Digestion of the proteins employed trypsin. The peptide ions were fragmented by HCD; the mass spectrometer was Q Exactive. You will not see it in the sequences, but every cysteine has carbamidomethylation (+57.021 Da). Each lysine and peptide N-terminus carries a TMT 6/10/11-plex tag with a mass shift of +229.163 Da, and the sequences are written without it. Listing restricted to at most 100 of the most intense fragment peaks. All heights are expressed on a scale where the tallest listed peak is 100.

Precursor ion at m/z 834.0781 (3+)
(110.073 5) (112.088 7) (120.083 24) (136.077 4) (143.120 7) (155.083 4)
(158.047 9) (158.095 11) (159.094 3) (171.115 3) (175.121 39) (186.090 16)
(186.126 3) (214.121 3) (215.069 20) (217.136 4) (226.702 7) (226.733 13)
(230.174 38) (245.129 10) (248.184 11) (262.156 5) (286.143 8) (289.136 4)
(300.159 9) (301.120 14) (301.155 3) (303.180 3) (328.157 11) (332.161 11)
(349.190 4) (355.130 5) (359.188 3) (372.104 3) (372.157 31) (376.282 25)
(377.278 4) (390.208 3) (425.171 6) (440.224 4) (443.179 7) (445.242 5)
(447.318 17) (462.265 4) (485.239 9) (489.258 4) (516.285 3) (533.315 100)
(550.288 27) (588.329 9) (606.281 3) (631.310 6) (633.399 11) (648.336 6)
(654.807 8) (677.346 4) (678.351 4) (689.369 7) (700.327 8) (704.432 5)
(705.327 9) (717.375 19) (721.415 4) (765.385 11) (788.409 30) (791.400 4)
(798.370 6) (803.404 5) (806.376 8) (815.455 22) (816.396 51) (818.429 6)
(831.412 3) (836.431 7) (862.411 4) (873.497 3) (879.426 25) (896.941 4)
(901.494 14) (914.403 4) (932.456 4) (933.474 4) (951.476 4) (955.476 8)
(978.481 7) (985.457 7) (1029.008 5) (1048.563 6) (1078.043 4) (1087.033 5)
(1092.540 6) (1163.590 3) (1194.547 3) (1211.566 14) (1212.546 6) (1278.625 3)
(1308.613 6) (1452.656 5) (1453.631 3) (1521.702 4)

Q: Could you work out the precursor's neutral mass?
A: 2499.212 Da, from (m/z − 1.00728) × 3.

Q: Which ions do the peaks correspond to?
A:
175.121  y_1 +R
303.180  y_2 +Q
286.143  y_4++ +MH
700.327  y_5 +E
914.403  y_7 +VD
985.457  y_8 +A
1211.566  y_10 +PE
606.281  y_10++
1308.613  y_11 +P
654.807  y_11++
1452.656  y_13 +SG
489.258  b_3 +DGS
588.329  b_4 +V
717.375  b_5 +E
788.409  b_6 +A
901.494  b_7 +L
1048.563  b_8 +F
1163.590  b_20++
158.095  y_1-NH3
1194.547  y_10-NH3
689.369  a_5
873.497  a_7
300.159  internal VEA
110.073  imm. H
112.088  imm. R-NH3
120.083  imm. F
230.174  whole tag
159.094  y_1-NH3 isotope

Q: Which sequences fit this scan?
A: DGSVEALFSGPPEAVDEMHQR (99%)

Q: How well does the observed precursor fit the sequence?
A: The deviation from the calculated m/z of 834.0707 is +8.9 ppm.

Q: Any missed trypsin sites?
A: None.

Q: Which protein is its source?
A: acylphosphatase (At5g03370, A0A654FXY8), residues 119 to 139 (shared; other genes: 2).

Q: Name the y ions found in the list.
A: y1, y2, y4, y5, y7, y8, y10, y11 and y13.